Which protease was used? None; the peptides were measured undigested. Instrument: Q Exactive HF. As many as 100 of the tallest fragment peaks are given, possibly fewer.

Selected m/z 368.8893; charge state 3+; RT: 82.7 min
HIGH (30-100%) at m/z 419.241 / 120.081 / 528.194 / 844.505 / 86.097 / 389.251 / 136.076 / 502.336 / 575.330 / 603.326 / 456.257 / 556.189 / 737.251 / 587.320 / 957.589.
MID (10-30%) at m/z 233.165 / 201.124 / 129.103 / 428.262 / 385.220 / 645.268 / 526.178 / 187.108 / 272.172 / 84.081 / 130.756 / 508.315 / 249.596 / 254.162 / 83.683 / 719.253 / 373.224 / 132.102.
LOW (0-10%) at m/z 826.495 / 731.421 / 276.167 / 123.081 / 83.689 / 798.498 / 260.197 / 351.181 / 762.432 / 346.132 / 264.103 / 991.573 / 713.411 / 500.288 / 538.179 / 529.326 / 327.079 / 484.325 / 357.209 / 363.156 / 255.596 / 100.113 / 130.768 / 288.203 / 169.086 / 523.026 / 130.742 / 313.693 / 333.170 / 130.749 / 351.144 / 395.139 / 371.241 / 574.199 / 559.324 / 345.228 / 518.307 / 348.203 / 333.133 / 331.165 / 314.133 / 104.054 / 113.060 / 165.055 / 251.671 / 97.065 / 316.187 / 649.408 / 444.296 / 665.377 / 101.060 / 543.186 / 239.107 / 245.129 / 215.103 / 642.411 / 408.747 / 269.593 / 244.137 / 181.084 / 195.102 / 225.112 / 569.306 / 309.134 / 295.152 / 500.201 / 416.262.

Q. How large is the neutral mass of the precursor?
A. 1103.646 Da; that is (m/z − 1.00728) times 3.

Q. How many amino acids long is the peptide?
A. A total of 9 residues.

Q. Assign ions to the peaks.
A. 120.08 -> imm. F | 86.10 -> imm. L/I | 389.25 -> y3 | 502.34 -> y4 | 575.33 -> a5 | 603.33 -> b5 | 456.26 -> b4 | 428.26 -> a4 | 385.22 -> b3 | 132.10 -> y1 | 991.57 -> y8 | 484.33 -> y4-H2O | 288.20 -> y2 | 371.24 -> y3-H2O | 518.31 -> int. FLTR | 251.67 -> y4++ | 649.41 -> y5

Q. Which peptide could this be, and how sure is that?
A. IRDAFLTRL
Assignment confidence: secure

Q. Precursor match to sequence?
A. Calculated m/z: 368.8890; error: +0.9 ppm.

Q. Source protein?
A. Nucleoporin NUP188 (NUP188, Q5SRE5), residues 897 to 905.

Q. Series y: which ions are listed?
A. y1, y2, y3, y4, y5 and y8.